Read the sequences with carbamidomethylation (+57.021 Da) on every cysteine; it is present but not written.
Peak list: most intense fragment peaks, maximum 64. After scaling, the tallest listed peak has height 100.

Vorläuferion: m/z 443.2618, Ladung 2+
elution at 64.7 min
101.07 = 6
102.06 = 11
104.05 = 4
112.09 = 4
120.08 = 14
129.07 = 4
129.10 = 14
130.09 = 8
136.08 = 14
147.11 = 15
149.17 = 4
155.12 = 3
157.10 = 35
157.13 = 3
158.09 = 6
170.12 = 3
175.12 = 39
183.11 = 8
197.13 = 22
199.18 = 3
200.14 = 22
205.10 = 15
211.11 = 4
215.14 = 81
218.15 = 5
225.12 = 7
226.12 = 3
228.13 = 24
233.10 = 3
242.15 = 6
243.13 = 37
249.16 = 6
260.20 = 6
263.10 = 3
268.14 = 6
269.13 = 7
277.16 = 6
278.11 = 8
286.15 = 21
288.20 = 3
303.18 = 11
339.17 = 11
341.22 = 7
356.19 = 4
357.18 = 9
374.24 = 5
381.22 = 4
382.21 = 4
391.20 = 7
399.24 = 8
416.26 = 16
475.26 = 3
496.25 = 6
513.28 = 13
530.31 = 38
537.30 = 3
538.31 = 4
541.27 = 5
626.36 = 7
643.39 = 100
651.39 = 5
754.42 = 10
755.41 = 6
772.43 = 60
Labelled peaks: 101.07 [Q immonium] | 102.06 [E immonium] | 112.09 [R-NH3 immonium] | 158.09 [y(1)-NH3] | 175.12 [y(1)] | 200.14 [int. LN-CO] | 215.14 [a(2)] | 225.12 [b(2)-H2O] | 228.13 [int. LN] | 242.15 [int. LQ] | 243.13 [b(2)] | 286.15 [y(2)-NH3] | 303.18 [y(2)] | 339.17 [int. ELN-H2O] | 341.22 [int. LNL] | 356.19 [int. NLQ] | 357.18 [int. ELN] | 399.24 [y(3)-NH3] | 416.26 [y(3)] | 513.28 [y(4)-NH3] | 530.31 [y(4)] | 626.36 [y(5)-NH3] | 643.39 [y(5)] | 754.42 [y(6)-H2O] | 755.41 [y(6)-NH3] | 772.43 [y(6)]
First choice: IELNLQR, very strong, 99%
Chemical formula: C38H68N12O12; Explained intensity: 67%; Backbone bonds with an ion: 6 of 6; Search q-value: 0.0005; Organism: Fusobacterium nucleatum

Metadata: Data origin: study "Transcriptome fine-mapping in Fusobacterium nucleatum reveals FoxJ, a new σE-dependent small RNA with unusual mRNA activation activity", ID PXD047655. Sample from Fusobacterium nucleatum subsp. nucleatum ATCC 23726. Proteins were cut into peptides with trypsin. Recorded with HCD fragmentation (instrument: Orbitrap Fusion).